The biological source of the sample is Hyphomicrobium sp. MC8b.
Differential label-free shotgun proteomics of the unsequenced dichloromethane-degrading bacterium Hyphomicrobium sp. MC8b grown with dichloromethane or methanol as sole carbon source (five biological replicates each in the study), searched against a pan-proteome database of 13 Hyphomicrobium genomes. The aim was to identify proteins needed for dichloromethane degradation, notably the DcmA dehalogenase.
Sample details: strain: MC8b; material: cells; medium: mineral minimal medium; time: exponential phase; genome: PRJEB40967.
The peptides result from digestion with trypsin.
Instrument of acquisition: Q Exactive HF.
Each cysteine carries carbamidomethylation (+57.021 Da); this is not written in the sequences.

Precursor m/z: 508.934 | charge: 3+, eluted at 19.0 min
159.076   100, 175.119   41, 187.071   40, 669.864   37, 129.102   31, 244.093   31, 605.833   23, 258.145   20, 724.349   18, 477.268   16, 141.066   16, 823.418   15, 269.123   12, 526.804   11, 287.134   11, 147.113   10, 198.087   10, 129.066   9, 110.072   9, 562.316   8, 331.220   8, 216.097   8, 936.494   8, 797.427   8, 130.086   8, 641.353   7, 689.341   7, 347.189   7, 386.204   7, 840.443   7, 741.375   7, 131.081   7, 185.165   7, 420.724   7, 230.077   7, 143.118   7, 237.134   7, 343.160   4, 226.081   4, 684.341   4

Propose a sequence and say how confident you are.
DAGASAVIVGHSERR (99%)

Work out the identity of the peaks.
ion	m/z
H immonium	110.072
internal AG	129.066
a2	159.076
y1	175.119
b2	187.071
a3	216.097
b3-H2O	226.081
b3	244.093
internal SAV	258.145
internal AGAS	287.134
y2	331.220
y7++	420.724
y8++	477.268
y9++	526.804
y10++	562.316
y11++	605.833
y12++	641.353
y13++	669.864
y6-NH3	724.349
y6	741.375
y7	840.443
y8-NH3	936.494